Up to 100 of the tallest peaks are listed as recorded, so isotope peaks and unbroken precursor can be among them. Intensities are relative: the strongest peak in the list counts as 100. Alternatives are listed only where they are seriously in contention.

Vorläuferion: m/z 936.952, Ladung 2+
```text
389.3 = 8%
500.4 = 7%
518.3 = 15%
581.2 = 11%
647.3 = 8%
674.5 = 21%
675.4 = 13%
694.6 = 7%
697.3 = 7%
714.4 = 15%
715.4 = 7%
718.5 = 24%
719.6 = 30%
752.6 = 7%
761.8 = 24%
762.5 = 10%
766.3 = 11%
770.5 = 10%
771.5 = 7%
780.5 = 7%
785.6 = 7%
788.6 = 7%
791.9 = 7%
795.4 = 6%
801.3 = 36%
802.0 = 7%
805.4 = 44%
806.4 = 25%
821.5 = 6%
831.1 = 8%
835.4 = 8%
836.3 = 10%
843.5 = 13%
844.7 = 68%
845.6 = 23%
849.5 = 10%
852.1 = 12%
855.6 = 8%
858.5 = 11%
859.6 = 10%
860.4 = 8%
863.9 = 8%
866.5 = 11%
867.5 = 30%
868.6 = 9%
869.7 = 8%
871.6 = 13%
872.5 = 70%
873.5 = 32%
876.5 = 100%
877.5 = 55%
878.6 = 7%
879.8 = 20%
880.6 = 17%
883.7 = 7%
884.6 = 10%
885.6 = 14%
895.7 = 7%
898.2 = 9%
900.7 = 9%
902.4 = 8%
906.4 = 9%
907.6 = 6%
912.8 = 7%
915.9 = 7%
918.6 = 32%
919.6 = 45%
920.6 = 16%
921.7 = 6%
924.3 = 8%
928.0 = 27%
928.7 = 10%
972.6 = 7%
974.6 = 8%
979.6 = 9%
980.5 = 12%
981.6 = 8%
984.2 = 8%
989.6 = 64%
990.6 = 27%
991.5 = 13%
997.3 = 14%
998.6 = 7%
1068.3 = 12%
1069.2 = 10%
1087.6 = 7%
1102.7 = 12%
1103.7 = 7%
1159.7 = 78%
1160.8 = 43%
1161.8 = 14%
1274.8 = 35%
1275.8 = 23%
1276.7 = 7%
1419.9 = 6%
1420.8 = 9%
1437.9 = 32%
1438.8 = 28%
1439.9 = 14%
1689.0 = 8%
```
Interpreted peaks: y3 +NKK = 389.3, y4 +E = 518.3, y5 +E = 647.3, y6 +A = 718.5, y7 +S = 805.4, y8 +A = 876.5, y9 +I = 989.6, y10 +L = 1102.7, y11 +G = 1159.7, y12 +D = 1274.8, y13 +Y = 1437.9, y13++ = 719.6, y14++ +Y = 801.3, y15++ +S = 844.7, b6 = 714.4, b8 +GL = 884.6, y4-H2O = 500.4, y8-H2O = 858.5, y9-NH3 = 972.6, y13-H2O = 1419.9, b5-H2O = 581.2, b6-NH3 = 697.3, b8-H2O = 866.5, b9-H2O = 979.6, b9-NH3 = 980.5, parent-H2O++ = 928.0, b6 13C = 715.4, y7 13C = 806.4, y8 13C = 877.5, b9-NH3 13C = 981.6, y9 13C = 990.6, y10 13C = 1103.7, y11 13C = 1160.8, y12 13C = 1275.8, y13 13C = 1438.8
Match: NASYYDGLIASAEENKK (confident)
Bonds covered: 13 of 16; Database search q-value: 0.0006; Protein: Multidrug efflux pump subunit AcrA (Membrane-fusion protein) (SAMN02745229_00488, A0A1M5T5S8); Organism: Butyrivibrio fibrisolvens; Neutral mass: 1871.889 Da; Stretches of unproven order: N1-A2, N15-K17

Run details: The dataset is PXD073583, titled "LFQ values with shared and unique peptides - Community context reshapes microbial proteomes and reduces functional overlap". Conditions of this sample: medium: YCFA medium. Proteolytic enzyme: trypsin. Which fragmentation method? CID. MS2 resolution: low (0.5 m/z tolerance).